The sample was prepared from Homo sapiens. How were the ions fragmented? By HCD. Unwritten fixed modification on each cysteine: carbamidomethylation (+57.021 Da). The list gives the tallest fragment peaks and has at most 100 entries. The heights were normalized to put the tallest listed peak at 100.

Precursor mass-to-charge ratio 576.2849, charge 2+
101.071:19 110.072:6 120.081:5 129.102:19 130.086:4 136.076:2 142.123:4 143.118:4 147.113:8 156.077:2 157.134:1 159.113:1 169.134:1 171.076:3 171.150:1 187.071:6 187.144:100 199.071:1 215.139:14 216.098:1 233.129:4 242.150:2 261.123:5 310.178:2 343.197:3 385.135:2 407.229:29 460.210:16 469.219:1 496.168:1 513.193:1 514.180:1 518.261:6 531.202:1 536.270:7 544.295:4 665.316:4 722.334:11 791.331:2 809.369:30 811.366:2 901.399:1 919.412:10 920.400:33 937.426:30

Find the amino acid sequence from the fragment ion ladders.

The neutral mass is 1150.555 Da for the 2+ precursor at m/z 576.2849.

y-ion series, C-terminus onward, starting at 19.018 (water plus a proton):
y1 147.113: +128.095 = K
y2 310.178: +163.065 = Y
y3 407.229: +97.051 = P
y4 536.270: +129.041 = a gap consistent with E
y5 665.316: +129.046 = E
y6 722.334: +57.018 = G
y7 809.369: +87.035 = S
y8 937.426: +128.057 = Q
Intact peptide (MH+) less the final y ion: 214.14 = a gap that could be L/I + T

b series read N-terminus first; origin at a proton (1.007):
b2 215.139: +214.132 = a gap that could be L/I + T
b3 343.197: +128.058 = Q

The steps fix <gap 214.132>QSGE<gap 129.041>PYK, where a mass stands for residues that they leave open.

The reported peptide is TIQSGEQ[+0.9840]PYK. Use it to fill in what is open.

TI weighs 214.132, for the gap of 214.132.
Q[+0.9840] weighs 129.043, for the gap of 129.041.
The whole peptide comes to 1150.551 Da, against 1150.555 measured.

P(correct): 99%
Annotated peaks: 147.113 [y1], 310.178 [y2], 407.229 [y3], 536.270 [y4], 665.316 [y5], 722.334 [y6], 809.369 [y7], 937.426 [y8], 469.219 [y8 2+], 215.139 [b2], 343.197 [b3], 129.102 [y1-H2O], 130.086 [y1-NH3], 518.261 [y4-H2O], 919.412 [y8-H2O], 920.400 [y8-NH3], 460.210 [y8-H2O 2+], 187.144 [a2], 187.071 [internal GE], 216.098 [internal QS], 233.129 [internal PY-CO], 242.150 [internal IQ], 261.123 [internal PY], 101.071 [immonium Q], 136.076 [immonium Y]